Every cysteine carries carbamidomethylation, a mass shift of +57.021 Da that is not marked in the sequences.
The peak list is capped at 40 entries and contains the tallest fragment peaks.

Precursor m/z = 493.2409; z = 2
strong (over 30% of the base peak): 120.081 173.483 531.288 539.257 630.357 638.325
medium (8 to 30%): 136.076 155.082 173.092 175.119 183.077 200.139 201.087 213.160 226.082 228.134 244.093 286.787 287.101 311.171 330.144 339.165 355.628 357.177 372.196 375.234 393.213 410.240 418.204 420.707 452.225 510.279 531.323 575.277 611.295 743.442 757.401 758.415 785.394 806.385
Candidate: EAFVSYNR, probability 99%
Modifications: none
Mass error: +0.8 ppm
Intensity explained: 34%
Cleavages seen: 5 of 7
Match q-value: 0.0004
Protein: RRM domain-containing protein (CHLRE_07g330300v5, A0A2K3DJU4)
Fragment matches:
ion	m/z
y4	539.257
imm F	120.081
y5	638.325
y1	175.119
y6	785.394
imm Y	136.076
y3	452.225
a2	173.092
b2	201.087
b3-18	330.144
b2-18	183.077
Likely also present: ENLVINER, charge 2, m/z 493.77; its peaks: b2 244.093, b3 357.177, y3 418.204, y4 531.288, y5 630.357, y6 743.442

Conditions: This sample is of Chlamydomonas reinhardtii origin. The sample: material: soluble secretome of mating gametes; extract: SDS-PAGE gel slice, tryptic digest. The digesting enzyme was trypsin. Instrument = Orbitrap Fusion; fragmentation = HCD.